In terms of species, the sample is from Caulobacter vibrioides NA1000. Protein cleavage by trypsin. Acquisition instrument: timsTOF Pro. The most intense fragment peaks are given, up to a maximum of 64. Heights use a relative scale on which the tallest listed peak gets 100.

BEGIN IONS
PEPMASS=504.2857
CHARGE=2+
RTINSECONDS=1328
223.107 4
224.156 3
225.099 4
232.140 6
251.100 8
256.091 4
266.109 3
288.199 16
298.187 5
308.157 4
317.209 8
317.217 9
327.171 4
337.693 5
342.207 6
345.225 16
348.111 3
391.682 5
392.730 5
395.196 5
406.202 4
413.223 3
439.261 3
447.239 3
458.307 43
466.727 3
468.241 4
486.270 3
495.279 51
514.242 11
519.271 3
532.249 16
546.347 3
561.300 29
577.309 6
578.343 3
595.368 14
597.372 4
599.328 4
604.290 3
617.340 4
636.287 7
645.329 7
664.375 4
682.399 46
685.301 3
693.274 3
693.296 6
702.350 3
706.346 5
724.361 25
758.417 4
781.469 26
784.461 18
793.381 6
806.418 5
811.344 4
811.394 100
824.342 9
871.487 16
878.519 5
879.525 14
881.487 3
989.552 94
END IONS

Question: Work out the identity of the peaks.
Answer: 232.140 [y2], 345.225 [y3], 458.307 [y4], 595.368 [y5], 298.187 [y5 2+], 682.399 [y6], 781.469 [y7], 878.519 [y8], 578.343 [y5-NH3], 308.157 [b3-H2O], 395.196 [b4-H2O], 532.249 [b5-H2O], 645.329 [b6-H2O], 758.417 [b7-H2O], 495.279 [precursor-H2O 2+]

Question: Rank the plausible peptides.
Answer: {"EPVSHIIGR": 0.99}

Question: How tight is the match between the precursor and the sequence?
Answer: We calculate m/z 504.2853, so the error is +0.9 ppm.

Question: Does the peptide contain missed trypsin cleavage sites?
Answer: No site was missed.

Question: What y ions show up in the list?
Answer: y2, y3, y4, y5, y6, y7 and y8.

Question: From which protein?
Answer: Release factor glutamine methyltransferase (prmC, Q9A9T7), residues 70 to 78.